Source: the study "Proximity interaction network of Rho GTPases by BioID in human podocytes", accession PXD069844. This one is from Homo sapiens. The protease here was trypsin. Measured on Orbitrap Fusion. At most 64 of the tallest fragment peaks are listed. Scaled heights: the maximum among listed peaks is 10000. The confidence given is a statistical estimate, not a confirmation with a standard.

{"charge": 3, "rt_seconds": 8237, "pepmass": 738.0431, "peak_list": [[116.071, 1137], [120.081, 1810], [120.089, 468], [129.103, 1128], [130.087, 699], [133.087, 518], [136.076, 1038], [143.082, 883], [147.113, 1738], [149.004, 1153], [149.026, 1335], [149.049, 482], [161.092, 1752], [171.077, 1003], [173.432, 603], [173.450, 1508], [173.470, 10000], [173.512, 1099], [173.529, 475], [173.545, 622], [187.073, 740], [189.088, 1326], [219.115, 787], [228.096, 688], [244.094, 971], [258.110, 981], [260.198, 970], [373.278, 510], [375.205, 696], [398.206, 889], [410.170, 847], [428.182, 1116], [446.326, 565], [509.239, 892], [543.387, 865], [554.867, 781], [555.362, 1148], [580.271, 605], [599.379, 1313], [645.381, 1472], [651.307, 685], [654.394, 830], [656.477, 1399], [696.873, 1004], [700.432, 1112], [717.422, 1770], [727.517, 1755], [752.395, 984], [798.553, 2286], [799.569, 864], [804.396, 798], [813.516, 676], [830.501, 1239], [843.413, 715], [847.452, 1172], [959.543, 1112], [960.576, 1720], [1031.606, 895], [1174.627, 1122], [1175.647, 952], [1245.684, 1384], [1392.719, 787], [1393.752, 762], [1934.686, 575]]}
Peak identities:
147.113: y1 +K
260.198: y2 +L
717.422: y6
830.501: y7 +I
959.543: y8 +E
1174.627: y10 +SQ
1245.684: y11 +A
1392.719: y12 +F
696.873: y12 2+
189.088: b2 +ST
129.103: y1-H2O
130.087: y1-NH3
752.395: y13-NH3 2+
171.077: b2-H2O
228.096: b3-H2O
428.182: b5-H2O
161.092: a2
258.110: internal GEA
375.205: internal FVQ
120.081: Imm-F
ID: STGEAFVQFASQEIAEK(+58.01)ALK
Probability: 35%